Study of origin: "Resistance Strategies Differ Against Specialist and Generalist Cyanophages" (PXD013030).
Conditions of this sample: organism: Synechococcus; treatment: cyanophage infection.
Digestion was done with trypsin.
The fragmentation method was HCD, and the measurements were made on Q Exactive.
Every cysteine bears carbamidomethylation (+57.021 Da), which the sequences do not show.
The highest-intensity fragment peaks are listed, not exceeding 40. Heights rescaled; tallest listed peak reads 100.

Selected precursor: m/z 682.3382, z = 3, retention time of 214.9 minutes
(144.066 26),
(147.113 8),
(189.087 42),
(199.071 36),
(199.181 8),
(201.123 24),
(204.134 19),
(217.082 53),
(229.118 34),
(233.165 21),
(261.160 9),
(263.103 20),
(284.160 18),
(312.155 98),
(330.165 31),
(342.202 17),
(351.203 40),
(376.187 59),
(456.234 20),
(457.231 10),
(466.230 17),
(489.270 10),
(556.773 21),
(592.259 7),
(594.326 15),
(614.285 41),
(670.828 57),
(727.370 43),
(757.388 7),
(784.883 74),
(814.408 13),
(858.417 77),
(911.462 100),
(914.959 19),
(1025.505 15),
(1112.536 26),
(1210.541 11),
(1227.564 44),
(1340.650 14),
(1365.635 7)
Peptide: DTLFDLLDSNPGYKDFGK
Confidence: probable, 90%
Modifications: none
Elemental formula: C93H137N21O31
Theoretical neutral mass: 2043.9789 Da
Precursor error: +6.8 ppm
Cleavages seen: 16 of 17
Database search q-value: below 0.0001
Observed mass: 2043.993 Da
Fragment matches: 147.11 y1, 189.09 a2, 199.07 b2-H2O, 201.12 int. DL-CO, 204.13 y2, 217.08 b2, 229.12 int. DL, 233.17 int. LF-CO, 261.16 int. LF, 263.10 int. FD, 312.16 b3-H2O, 330.17 b3, 342.20 int. DLL, 351.20 y3, 376.19 int. LFD, 456.23 y8++, 457.23 int. DLLD, 466.23 y4, 489.27 int. LFDL, 556.77 y10++, 592.26 b5, 594.33 y5, 614.29 y11++, 670.83 y12++, 727.37 y13++, 757.39 y6, 784.88 y14++, 814.41 y7, 858.42 y15++, 911.46 y8, 914.96 y16++, 1025.51 y9, 1112.54 y10, 1210.54 y11-NH3, 1227.56 y11, 1340.65 y12